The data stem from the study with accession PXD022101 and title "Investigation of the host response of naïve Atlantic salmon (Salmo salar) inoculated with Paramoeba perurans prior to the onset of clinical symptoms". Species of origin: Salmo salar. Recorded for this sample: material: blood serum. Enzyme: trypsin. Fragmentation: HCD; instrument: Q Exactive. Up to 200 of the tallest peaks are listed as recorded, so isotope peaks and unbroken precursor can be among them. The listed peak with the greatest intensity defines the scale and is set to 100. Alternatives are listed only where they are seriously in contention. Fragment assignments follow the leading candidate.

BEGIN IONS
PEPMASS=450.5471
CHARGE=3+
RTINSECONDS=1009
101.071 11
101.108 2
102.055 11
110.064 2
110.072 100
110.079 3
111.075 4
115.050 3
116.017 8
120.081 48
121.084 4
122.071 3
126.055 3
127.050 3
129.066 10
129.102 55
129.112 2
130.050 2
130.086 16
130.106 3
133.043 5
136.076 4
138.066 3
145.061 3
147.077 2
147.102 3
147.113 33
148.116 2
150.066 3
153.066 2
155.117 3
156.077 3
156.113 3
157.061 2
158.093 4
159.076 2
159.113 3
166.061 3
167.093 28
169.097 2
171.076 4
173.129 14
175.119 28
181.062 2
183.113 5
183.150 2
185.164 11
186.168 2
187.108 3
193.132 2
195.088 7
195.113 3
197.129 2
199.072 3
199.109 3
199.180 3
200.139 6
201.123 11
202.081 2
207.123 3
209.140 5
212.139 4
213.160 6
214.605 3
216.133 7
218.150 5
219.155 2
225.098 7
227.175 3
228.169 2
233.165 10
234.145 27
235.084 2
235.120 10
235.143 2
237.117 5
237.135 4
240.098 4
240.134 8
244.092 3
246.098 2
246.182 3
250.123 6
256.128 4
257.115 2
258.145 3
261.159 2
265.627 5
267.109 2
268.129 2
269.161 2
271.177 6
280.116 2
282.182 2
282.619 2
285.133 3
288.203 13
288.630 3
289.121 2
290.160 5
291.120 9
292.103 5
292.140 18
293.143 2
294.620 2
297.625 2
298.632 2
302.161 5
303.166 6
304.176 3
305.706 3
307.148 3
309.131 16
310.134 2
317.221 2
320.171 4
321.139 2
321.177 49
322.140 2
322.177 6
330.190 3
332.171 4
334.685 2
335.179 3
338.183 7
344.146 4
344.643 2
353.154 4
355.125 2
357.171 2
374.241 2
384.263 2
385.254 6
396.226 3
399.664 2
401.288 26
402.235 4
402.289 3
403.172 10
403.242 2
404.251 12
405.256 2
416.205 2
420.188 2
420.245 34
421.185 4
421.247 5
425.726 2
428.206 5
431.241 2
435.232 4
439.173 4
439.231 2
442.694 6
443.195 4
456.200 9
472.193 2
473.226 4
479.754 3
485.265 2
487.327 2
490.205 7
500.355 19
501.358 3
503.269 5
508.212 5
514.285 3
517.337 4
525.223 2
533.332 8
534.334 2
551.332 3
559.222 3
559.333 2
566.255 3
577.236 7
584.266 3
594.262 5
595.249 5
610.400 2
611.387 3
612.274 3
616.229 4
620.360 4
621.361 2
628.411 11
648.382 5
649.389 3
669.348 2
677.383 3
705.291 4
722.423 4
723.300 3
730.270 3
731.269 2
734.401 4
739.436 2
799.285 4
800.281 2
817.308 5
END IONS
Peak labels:
ion	m/z
y(1)	147.113
y(2)	234.145
y(3)	321.177
y(4)	420.245
y(5)	533.332
y(6)	620.360
y(7)	677.383
y(8)	734.401
b(3)	309.131
b(4)	456.200
b(5)	616.229
b(7)	730.270
b(8)	817.308
y(1)-H2O	129.102
y(1)-NH3	130.086
y(2)-H2O	216.133
y(3)-H2O	303.166
y(4)-H2O	402.235
y(7)-H2O^2	330.190
b(3)-H2O	291.120
b(3)-NH3	292.103
b(4)-NH3	439.173
a(4)	428.206
GG internal	115.050
GS-H2O internal	127.050
GS internal	145.061
VS-CO internal	159.113
VS-H2O internal	169.097
SL-CO internal	173.129
SL-H2O internal	183.113
LV-CO internal	185.164
VS internal	187.108
SL internal	201.123
GGS internal	202.081
LV internal	213.160
GSL-H2O internal	240.134
GSL internal	258.145
HF internal	285.133
Imm-K	101.108
Imm-H	110.072
Imm-F	120.081
Imm-C(cam)	133.043
Imm-H+i	111.075
Imm-F+i	121.084
y(1)+i	148.116
LV-CO internal+i	186.168
b(3)+i	310.134
y(3)+i	322.177
y(4)+i	421.247
y(5)+i	534.334
y(6)+i	621.361
b(7)+i	731.269
Top candidate: GNHFC[+57.0215]GGSLVSSK
Confidence in the match: almost certain, 99%
Theoretical neutral mass: 1348.6194 Da
Error: +0.1 ppm
Intensity explained: 47%
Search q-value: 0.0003
Order taken from the database: G1-H3
Probable co-eluting peptide: HSLPPHPTHVLGEGHPPHVKA (5+), giving y(2) 218.150, b(2) 225.098, b(3) 338.183, b(4) 435.232, y(5) 551.332, y(6) 648.382, b(6) 669.348